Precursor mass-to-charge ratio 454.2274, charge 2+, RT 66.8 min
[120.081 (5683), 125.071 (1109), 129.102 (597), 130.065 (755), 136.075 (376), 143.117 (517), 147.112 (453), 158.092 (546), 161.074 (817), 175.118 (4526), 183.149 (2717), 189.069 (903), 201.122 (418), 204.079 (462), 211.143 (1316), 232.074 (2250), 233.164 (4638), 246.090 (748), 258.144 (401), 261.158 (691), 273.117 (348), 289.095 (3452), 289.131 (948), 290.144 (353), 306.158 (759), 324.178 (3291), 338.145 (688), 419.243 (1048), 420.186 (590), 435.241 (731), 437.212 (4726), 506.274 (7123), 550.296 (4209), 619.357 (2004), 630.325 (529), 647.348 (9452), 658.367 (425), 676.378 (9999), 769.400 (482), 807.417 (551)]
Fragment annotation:
y1-NH3: 158.092
int MG-CO: 161.074
y1: 175.118
int MG: 189.069
int LS: 201.122
a2: 204.079
b2: 232.074
int GLS: 258.144
b3: 289.095
y2-NH3: 289.131
y2: 306.158
y3: 419.243
y4: 506.274
y5: 619.357
y6-H2O: 658.367
y6: 676.378
y7: 807.417
Matches:
* (carb)-GMGLSLMR | 99%
Molecular formula: C36H66N12O11S2
Monoisotopic mass: 906.4415 Da
Bonds covered: 7 of 7
From protein: Fatty acid synthase (FASN, P49327)
Organism: Homo sapiens
Precursor neutral mass: 906.440 Da
Residues the ladder does not order: none

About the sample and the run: Taxonomy: Homo sapiens. The sample: run type: fraction series; strain: HEK293; material: cells; dose: 1 mg peptide; fraction: 04. For digestion, trypsin was used. Precursor fragmentation: HCD.